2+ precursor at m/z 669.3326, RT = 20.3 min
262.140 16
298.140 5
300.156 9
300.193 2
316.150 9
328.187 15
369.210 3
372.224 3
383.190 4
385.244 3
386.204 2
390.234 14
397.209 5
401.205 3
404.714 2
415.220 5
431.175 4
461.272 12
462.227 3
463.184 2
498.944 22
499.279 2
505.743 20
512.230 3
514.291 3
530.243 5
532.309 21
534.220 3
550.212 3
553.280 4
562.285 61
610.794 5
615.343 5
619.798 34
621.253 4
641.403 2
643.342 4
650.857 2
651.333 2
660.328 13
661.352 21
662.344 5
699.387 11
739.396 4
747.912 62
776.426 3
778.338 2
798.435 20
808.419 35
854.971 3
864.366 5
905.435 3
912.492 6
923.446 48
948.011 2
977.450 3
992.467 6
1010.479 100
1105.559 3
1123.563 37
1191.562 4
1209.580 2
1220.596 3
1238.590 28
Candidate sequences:
#1 VDLSDFEAAKDK (almost certain)
Molecular formula: C58H92N14O22
Cleavages seen: 11 of 11
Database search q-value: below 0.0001
Observed mass: 1336.651 Da
Residues the ladder does not order: none
Ion assignments: 262.140 = y2 | 298.140 = internal DLS-H2O | 300.193 = a3 | 316.150 = internal DLS | 328.187 = b3 | 372.224 = y3-H2O | 386.204 = internal AAKD | 390.234 = y3 | 397.209 = b4-H2O | 404.714 = y7^2 | 415.220 = b4 | 431.175 = internal DLSD | 461.272 = y4 | 462.227 = y8^2 | 463.184 = internal DFEA | 505.743 = y9^2 | 512.230 = b5-H2O | 530.243 = b5 | 532.309 = y5 | 553.280 = y10-H2O^2 | 562.285 = y10^2 | 610.794 = y11-H2O^2 | 619.798 = y11^2 | 643.342 = y6-H2O | 660.328 = p-H2O^2 | 661.352 = y6 | 808.419 = y7 | 905.435 = y8-H2O | 923.446 = y8 | 992.467 = y9-H2O | 1010.479 = y9 | 1105.559 = y10-H2O | 1123.563 = y10 | 1191.562 = b11 | 1238.590 = y11

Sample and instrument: The sample comes from Myxococcus xanthus DK 1622. Sample details: strain: DK1622 background; material: cells. Digestion was done with trypsin. Instrument: Orbitrap Exploris 480, HCD.